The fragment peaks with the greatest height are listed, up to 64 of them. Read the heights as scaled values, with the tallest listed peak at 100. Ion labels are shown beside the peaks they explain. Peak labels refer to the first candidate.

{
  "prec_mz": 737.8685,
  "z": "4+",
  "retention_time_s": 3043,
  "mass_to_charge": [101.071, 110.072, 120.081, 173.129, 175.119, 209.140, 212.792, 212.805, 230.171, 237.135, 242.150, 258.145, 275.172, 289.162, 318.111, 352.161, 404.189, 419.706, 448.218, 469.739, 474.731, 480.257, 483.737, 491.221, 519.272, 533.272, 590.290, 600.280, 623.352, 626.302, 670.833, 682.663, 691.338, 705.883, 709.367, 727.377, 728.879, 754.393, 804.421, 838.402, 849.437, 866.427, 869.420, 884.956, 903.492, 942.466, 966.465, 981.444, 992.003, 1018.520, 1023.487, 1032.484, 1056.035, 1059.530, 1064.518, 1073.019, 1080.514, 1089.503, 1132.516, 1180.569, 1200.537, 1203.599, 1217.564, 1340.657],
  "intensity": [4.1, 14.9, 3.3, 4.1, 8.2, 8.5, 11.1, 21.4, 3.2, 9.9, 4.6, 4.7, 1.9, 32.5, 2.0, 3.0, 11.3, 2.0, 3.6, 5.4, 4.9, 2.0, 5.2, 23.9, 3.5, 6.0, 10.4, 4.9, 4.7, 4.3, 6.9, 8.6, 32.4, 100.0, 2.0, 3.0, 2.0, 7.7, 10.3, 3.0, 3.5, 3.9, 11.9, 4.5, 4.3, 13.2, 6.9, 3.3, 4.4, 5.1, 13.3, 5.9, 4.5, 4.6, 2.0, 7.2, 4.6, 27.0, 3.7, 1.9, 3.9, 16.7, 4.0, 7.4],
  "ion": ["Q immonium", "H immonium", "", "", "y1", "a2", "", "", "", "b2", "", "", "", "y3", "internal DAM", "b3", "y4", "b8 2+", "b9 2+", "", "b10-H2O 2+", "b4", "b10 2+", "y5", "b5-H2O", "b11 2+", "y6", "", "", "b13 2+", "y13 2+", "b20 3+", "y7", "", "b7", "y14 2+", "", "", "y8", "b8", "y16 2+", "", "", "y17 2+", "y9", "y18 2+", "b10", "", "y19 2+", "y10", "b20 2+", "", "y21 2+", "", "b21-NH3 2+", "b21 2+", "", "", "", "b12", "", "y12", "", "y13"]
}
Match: HVDKGTAEGAVDAMLLHGQDVITVSN(deam)GGR
P(correct): 99%
Alternatives: none in contention
Modifications: deamidation on N26
Bonds covered: 22 of 28
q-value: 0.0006
Species: Homo sapiens

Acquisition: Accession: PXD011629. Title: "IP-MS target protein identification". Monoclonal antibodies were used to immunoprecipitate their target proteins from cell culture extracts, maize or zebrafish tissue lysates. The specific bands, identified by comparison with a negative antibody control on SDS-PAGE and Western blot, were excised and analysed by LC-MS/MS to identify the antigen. Experimental condition: material: SDS-PAGE gel band of immunoprecipitate; treatment: immunoprecipitation with monoclonal antibody; extract: antibody pull-down, in-gel digest. Protease: trypsin. Ion dissociation was performed by HCD.